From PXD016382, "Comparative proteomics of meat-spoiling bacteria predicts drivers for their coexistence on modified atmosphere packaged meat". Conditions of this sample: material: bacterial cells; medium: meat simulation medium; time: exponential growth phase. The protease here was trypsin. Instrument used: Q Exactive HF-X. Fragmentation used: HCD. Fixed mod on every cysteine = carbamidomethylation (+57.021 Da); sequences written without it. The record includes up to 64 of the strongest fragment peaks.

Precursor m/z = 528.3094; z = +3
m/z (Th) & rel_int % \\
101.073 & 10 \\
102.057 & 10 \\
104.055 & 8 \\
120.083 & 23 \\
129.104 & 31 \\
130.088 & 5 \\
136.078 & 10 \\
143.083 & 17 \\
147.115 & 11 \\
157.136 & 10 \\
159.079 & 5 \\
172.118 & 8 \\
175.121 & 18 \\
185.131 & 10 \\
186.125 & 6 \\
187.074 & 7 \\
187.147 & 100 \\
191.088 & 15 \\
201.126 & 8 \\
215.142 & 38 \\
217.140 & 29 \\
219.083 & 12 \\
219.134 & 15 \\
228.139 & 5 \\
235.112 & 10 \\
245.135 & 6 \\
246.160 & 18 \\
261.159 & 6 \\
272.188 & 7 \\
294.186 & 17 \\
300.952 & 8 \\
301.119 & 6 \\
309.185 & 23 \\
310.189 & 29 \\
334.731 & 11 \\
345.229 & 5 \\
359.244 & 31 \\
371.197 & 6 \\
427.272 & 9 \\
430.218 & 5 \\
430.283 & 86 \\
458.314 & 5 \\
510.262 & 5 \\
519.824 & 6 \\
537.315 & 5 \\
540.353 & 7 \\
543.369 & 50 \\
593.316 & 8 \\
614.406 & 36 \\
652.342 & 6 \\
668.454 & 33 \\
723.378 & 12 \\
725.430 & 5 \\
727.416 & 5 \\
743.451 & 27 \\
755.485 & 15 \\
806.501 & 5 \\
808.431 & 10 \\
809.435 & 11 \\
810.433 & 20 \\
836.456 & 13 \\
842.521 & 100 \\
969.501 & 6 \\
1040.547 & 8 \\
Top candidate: GKQLLNGEEALALAR
ID confidence: very strong
Other contenders: none in contention
PTMs: none; Calculated monoisotopic mass: 1581.8839 Da; Share of listed intensity explained: 31%; Bonds covered: 10 of 14; Protein's organism: Carnobacterium maltaromaticum
Matched peaks: 101.073 = Q immonium, 102.057 = E immonium, 175.121 = y1, 186.125 = b2, 246.160 = y2, 272.188 = y5++, 301.119 = int. NGE, 359.244 = y3, 427.272 = b4, 430.283 = y4, 540.353 = b5, 543.369 = y5, 614.406 = y6, 725.430 = y7-H2O, 743.451 = y7, 969.501 = b9, 1040.547 = b10